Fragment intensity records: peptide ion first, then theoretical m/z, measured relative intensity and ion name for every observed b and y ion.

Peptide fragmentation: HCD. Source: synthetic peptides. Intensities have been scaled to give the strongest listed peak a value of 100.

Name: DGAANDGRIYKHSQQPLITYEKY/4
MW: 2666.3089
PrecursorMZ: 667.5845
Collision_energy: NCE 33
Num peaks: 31
173.0557 100 b2
182.0812 13 y1
244.0928 55 b3
310.1761 59 y2
315.1299 7 b4
352.1685 3 y5²⁺
408.7105 2 y6²⁺
439.2187 18 y3
513.7789 5 y8²⁺
544.1998 2 b6
547.9291 3 b15³⁺
580.2800 6 b16³⁺
602.2820 18 y4
617.9747 2 b17³⁺
649.8154 2 b12²⁺
703.3297 36 y5
708.7127 3 y17³⁺
753.8830 3 y12²⁺
757.3608 8 b14²⁺
785.0693 7 y19³⁺
808.7484 13 y20³⁺
816.4138 25 y6
817.9305 2 y13²⁺
821.3900 23 b15²⁺
832.4274 9 y21³⁺
851.4346 3 y22³⁺
869.9164 3 b16²⁺
926.4584 10 b17²⁺
929.4979 5 y7
983.0005 3 b18²⁺
1026.5507 12 y8

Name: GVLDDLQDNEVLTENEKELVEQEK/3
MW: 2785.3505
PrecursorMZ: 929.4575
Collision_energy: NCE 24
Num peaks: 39
147.1128 2 y1
157.0972 38 b2
270.1812 32 b3
276.1554 2 y2
385.2082 17 b4
404.2140 5 y3
500.2351 20 b5
501.7769 1 y8²⁺
533.2566 15 y4
613.3192 23 b6
623.3197 7 y10²⁺
632.3250 6 y5
687.8410 7 y11²⁺
738.3648 22 y12²⁺
741.3777 9 b7
745.4091 5 y6
794.9069 27 y13²⁺
844.4411 17 y14²⁺
856.4047 4 b8
874.4517 6 y7
908.9623 9 y15²⁺
965.9838 30 y16²⁺
1002.5466 4 y8
1023.4973 93 y17²⁺
1087.5266 100 y18²⁺
1099.4902 2 b10
1127.5579 1 b20²⁺
1131.5892 1 y9
1144.0686 51 y19²⁺
1198.5586 2 b11
1201.5822 60 y20²⁺
1245.6321 4 y10
1259.0956 98 y21²⁺
1311.6427 1 b12
1315.6376 33 y22²⁺
1374.6747 2 y11
1475.7224 6 y12
1588.8065 5 y13
1687.8749 2 y14

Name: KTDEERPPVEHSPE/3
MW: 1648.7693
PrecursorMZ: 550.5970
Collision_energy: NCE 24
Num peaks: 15
230.1499 3 b2
245.1132 90 y2
332.1452 18 y3
345.1768 3 b3
380.1852 4 b6²⁺
474.2195 3 b4
524.2645 2 y9²⁺
588.7858 9 y10²⁺
591.2935 4 b10²⁺
653.3071 5 y11²⁺
659.8229 28 b11²⁺
703.3389 100 b12²⁺
710.8206 16 y12²⁺
761.3444 48 y13²⁺
891.4207 2 y8

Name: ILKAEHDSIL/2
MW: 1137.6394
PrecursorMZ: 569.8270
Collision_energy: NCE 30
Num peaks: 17
132.1019 67 y1
227.1754 33 b2
245.1860 13 y2
357.1768 12 y6²⁺
404.2216 22 b7²⁺
426.3075 4 b4
447.7376 100 b8²⁺
456.7429 27 y8²⁺
504.2797 27 b9²⁺
513.2849 30 y9²⁺
584.3038 12 y5
713.3464 6 y6
784.3835 16 y7
807.4359 9 b7
894.4680 34 b8
912.4785 42 y8
1025.5626 12 y9

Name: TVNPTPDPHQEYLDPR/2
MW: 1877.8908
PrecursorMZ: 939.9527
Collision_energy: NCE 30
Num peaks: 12
175.1190 7 y1
201.1234 5 b2
272.1717 100 y2
315.1663 6 b3
577.7831 4 y9²⁺
683.8229 4 y11²⁺
782.8732 5 y13²⁺
839.8947 3 y14²⁺
1154.5588 16 y9
1366.6385 11 y11
1564.7390 2 y13
1607.7336 11 b14

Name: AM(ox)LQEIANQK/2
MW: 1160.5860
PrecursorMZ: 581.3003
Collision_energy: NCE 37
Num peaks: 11
147.1128 14 y1
219.0798 100 b2
275.1714 17 y2
332.1638 20 b3
389.2143 40 y3
460.2514 59 y4
573.3355 32 y5
589.2650 5 b5
702.3781 38 y6
830.4366 20 y7
943.5208 38 y8

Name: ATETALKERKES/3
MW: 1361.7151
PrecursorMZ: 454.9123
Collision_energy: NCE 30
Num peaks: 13
173.0921 21 b2
302.1347 5 b3
388.7167 5 y6²⁺
445.2587 7 y7²⁺
480.7773 14 y8²⁺
519.2885 6 y4
531.3011 65 y9²⁺
595.8224 100 y10²⁺
646.3463 56 y11²⁺
648.3311 12 y5
776.4261 15 y6
889.5101 5 y7
960.5472 6 y8